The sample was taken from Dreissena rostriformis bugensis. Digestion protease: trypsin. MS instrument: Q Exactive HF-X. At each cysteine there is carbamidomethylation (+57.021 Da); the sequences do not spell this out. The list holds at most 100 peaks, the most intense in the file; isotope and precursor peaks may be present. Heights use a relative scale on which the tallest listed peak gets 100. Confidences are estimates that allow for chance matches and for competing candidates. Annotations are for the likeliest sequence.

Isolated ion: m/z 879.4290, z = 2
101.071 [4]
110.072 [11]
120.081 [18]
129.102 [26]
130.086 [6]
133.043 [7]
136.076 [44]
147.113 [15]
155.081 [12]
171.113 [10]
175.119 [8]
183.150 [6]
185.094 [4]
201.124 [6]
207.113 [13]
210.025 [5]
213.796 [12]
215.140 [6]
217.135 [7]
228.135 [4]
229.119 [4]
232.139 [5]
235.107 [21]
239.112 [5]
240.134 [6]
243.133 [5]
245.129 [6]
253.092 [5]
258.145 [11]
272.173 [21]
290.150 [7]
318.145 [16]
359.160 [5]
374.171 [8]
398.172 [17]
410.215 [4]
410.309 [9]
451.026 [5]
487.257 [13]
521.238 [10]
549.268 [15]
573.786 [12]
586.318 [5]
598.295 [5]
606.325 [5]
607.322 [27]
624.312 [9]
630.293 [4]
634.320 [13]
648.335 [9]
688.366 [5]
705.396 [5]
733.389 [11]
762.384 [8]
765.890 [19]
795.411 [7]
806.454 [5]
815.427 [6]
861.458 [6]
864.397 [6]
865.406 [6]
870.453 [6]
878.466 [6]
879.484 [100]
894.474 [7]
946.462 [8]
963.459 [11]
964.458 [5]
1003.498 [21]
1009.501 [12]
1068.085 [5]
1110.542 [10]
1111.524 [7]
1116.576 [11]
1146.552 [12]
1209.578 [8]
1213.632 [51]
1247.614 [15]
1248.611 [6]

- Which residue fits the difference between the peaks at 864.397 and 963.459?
  The match is valine (V): gap 99.062, residue mass 99.068.

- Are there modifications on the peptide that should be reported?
  No, none to report.

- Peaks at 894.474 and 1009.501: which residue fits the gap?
  Subtraction gives 115.027, which matches the residue mass of aspartate (D) (115.027).

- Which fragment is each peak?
  147.113 → y(1)
549.268 → y(4)
648.335 → y(5)
795.411 → y(6)
894.474 → y(7)
1009.501 → y(8)
1146.552 → y(9)
573.786 → y(9)++
1247.614 → y(10)
624.312 → y(10)++
762.384 → y(12)++
235.107 → b(2)
398.172 → b(3)
864.397 → b(7)
963.459 → b(8)
1110.542 → b(9)
1209.578 → b(10)
129.102 → y(1)-H2O
130.086 → y(1)-NH3
258.145 → y(2)-H2O
207.113 → a(2)
110.072 → imm(H)
120.081 → imm(F)
133.043 → imm(C(cam))
136.076 → imm(Y)
865.406 → b(7) isotope
964.458 → b(8) isotope
1248.611 → y(10) isotope

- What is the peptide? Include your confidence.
  AYYLTHDVFVCLEK
Probability correct: 99%